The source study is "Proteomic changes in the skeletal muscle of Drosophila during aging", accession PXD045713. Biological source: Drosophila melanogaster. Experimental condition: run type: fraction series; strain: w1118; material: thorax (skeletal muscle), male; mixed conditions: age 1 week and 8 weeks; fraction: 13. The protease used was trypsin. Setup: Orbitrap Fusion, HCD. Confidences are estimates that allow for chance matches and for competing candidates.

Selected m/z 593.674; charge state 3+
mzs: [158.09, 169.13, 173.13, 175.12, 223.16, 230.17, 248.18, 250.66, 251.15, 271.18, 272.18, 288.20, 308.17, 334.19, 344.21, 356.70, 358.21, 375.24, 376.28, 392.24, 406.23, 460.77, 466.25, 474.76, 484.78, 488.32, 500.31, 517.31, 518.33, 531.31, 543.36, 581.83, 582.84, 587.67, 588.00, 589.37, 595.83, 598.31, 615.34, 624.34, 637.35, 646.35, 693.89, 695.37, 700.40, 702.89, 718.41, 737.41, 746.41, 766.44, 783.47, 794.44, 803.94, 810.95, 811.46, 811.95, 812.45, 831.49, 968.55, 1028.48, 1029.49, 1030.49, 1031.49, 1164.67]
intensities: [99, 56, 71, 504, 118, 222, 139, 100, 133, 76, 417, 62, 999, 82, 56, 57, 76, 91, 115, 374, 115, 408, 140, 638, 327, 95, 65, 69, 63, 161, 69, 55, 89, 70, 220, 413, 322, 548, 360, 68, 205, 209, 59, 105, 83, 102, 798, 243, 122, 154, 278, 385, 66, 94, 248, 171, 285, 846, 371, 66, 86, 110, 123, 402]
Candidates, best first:
1. [TMT6plex]-NRDPVHLETLSIR, almost certain
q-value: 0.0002
Peak assignments: y1 (175.12), y2 (288.20), y3 (375.24), y4 (488.32), y5 (589.37), y6 (718.41), y7 (831.49), y8 (968.55), y8²⁺ (484.78), y10 (1164.67), y10²⁺ (582.84), b1 (344.21), b2 (500.31), b2²⁺ (250.66), b3 (615.34), b3²⁺ (308.17), b4²⁺ (356.70), b5 (811.46), b5²⁺ (406.23), b6²⁺ (474.76), b7²⁺ (531.31), b8²⁺ (595.83), b9²⁺ (646.35), b10²⁺ (702.89), b11²⁺ (746.41), y1-NH3 (158.09), y2-NH3 (271.18), y3-NH3 (358.21), y6-H2O (700.40), b3-NH3 (598.31), b4-NH3 (695.37), b5-NH3 (794.44), b6-NH3²⁺ (466.25), b9-H2O²⁺ (637.35), b10-H2O²⁺ (693.89), b11-H2O²⁺ (737.41), a5 (783.47), parent-H2O³⁺ (587.67), parent-NH3³⁺ (588.00), internal HL-CO (223.16), internal HL (251.15), internal PVH (334.19), cleaved tag (230.17)